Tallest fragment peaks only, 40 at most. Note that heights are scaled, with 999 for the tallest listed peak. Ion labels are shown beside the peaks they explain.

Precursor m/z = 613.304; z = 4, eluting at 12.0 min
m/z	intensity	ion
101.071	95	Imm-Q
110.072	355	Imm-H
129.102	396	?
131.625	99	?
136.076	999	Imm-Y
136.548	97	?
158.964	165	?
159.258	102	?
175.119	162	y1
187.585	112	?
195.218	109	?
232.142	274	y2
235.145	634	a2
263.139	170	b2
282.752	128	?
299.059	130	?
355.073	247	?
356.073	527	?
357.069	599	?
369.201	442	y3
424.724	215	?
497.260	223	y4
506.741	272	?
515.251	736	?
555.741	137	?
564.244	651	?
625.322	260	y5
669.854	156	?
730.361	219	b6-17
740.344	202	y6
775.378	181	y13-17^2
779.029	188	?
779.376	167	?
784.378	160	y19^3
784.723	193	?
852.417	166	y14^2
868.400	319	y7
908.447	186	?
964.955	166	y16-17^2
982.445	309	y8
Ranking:
* VYNKNQHQTKNLNQDQQHGR (confidence 99%)
Modifications: none
Chemical formula: C101H160N38O34
Monoisotopic mass: 2449.1959 Da
Protein match: Semenogelin-1 (SEMG1, P04279)
Species: Homo sapiens
Order not shown by the fragments: N3-Q6, H7-L12

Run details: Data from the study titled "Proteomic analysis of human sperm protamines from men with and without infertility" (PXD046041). Sample: Homo sapiens. The sample: material: sperm; extract: acid-extracted protamines, gel bands of protamine 1 and 2. Digestion protease: chymotrypsin. Tandem mass spectra were obtained on Orbitrap Fusion Lumos.